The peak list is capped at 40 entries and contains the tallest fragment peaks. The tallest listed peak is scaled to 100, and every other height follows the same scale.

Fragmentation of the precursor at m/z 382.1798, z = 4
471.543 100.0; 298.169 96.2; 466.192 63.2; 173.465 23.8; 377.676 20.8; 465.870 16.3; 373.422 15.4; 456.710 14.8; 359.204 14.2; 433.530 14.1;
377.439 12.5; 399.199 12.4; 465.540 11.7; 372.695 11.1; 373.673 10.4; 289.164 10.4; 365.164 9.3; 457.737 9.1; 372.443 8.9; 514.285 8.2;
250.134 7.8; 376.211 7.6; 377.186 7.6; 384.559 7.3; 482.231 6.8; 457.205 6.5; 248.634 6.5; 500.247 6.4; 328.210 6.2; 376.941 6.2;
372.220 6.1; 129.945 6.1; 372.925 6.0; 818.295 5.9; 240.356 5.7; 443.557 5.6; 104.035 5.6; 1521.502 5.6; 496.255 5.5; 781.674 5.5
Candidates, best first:
1) LNRDDDSDVHSPR 99%
PTMs: none
Share of listed intensity explained: 62%
Taxon: Mus musculus
Precursor neutral mass: 1524.690 Da
Peak labels: 248.634 = y4^2, 250.134 = b4^2, 289.164 = y5-H2O^2, 298.169 = y5^2, 359.204 = y3, 365.164 = b6^2, 377.676 = prec-H2O^4, 399.199 = y7^2, 433.530 = y11^3, 456.710 = y8^2, 466.192 = b8^2, 471.543 = y12^3, 482.231 = b4-NH3

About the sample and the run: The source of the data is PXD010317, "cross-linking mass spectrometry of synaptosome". The sample was taken from Mus musculus. Enzymatic digestion was performed using trypsin. MS/MS on LTQ Orbitrap Elite, fragmentation by CID.